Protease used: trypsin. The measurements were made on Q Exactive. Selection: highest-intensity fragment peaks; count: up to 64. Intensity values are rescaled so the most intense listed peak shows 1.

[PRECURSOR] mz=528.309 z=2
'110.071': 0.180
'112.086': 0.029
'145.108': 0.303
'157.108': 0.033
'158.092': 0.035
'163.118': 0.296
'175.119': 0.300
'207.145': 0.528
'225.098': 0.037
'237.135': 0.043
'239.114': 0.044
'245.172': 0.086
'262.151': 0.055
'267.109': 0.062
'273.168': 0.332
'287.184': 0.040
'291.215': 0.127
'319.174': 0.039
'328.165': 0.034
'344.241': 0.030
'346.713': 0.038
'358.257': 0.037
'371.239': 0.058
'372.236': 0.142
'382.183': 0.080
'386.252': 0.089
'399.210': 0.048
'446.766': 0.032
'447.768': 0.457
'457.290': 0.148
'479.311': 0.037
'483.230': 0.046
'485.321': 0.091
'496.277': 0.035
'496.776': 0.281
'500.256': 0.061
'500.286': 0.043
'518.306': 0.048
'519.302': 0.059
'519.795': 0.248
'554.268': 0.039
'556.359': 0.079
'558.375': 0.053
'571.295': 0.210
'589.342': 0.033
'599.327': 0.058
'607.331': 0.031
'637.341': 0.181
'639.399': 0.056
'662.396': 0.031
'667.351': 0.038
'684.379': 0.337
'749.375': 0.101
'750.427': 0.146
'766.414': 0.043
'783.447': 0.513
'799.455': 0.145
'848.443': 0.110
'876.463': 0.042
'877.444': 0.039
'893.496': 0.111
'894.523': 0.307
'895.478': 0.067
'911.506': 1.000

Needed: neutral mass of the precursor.
1054.603 Da. Working: subtract the proton mass 1.00728 from the m/z, then multiply by 2.

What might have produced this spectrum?
[iTRAQ4plex]-QVLATHSR
Match probability: 99%

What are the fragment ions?
175.12: y1 | 262.15: y2 | 399.21: y3 | 500.26: y4 | 571.30: y5 | 684.38: y6 | 783.45: y7 | 273.17: b1 | 372.24: b2 | 485.32: b3 | 556.36: b4 | 157.11: y1-H2O | 158.09: y1-NH3 | 382.18: y3-NH3 | 483.23: y4-NH3 | 554.27: y5-NH3 | 667.35: y6-NH3 | 766.41: y7-NH3 | 639.40: b5-H2O | 245.17: a1 | 344.24: a2 | 519.30: precursor-H2O(2+) | 519.80: precursor-NH3(2+) | 110.07: imm H | 112.09: imm R-NH3 | 145.11: cleaved tag

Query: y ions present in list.
y1, y2, y3, y4, y5, y6 and y7.